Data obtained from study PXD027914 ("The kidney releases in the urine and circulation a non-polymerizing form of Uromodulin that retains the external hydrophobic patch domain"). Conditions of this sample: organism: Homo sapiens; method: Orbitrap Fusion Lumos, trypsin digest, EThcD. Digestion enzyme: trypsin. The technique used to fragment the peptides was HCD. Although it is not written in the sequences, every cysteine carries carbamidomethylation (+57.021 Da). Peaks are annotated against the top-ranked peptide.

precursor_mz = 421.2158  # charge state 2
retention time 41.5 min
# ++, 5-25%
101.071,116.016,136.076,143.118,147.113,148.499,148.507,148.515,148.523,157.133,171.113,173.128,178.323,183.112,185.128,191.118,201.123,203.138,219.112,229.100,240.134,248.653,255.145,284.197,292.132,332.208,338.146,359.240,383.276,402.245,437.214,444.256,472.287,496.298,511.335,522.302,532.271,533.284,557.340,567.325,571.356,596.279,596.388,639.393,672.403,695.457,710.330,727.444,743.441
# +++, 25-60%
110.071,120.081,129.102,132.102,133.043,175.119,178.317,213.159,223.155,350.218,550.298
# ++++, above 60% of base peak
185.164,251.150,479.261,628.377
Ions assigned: 132.102 (y1 +L); 292.132 (y2 +C); 251.150 (b2 +HL); 350.218 (b3 +V); 479.261 (b4 +E); 240.134 (b4 2+); 550.298 (b5 +A); 710.330 (b6 +C); 332.208 (b3-H2O); 223.155 (a2); 522.302 (a5); 110.071 (Imm-H); 133.043 (Imm-C(cam))
Rank 1: HLVEACL
Estimated probability: 0.35
Other candidates: HLVEACI [0.35]; HIVEACI [0.15]; HIVEACL [0.15]
The sequence fits with Ile and with Leu.
Probable co-eluting peptide: LVALTAPR (2+, m/z 420.77): 175.119 (y1); 213.159 (b2); 284.197 (b3); 444.256 (y4); 557.340 (y5); 628.377 (y6); 727.444 (y7)